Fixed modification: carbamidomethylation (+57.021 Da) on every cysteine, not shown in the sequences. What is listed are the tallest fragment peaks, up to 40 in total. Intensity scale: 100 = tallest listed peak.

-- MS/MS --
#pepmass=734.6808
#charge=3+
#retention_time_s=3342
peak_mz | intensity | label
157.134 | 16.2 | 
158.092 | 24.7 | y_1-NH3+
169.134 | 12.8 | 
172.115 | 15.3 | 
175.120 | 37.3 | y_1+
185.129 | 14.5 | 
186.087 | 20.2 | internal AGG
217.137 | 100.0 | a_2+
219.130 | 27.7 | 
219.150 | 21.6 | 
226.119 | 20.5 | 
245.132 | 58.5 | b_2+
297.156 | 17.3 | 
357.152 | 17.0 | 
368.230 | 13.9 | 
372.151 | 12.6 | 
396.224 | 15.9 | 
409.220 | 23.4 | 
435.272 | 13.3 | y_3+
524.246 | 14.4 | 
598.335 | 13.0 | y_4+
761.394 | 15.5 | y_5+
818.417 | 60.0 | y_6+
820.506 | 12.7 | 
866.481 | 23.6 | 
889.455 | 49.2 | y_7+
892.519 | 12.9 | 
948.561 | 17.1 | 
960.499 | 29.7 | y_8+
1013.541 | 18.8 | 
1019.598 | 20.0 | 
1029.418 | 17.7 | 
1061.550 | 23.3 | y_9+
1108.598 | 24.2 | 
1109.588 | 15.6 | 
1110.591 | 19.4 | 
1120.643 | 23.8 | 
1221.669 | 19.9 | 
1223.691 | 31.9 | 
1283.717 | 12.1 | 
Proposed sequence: MLMTGYSAGGTATAAGYYFLR
Reliability: fairly confident
Modifications: none
Formula: C99H148N24O29S2
Error: -3.6 ppm
Share of listed intensity explained: 46%
Bonds covered: 9 of 20
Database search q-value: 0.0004
Protein: Pectinacetylesterase (MXAN_5485, Q1D145)
Residues: 195-215
Precursor neutral mass: 2201.021 Da

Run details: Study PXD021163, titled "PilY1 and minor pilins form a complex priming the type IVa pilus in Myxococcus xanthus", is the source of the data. The biological material was derived from Myxococcus xanthus DK 1622. Recorded for this sample: strain: DK1622 derivative. Digestion was done with trypsin. Tandem mass spectra were obtained on Q Exactive.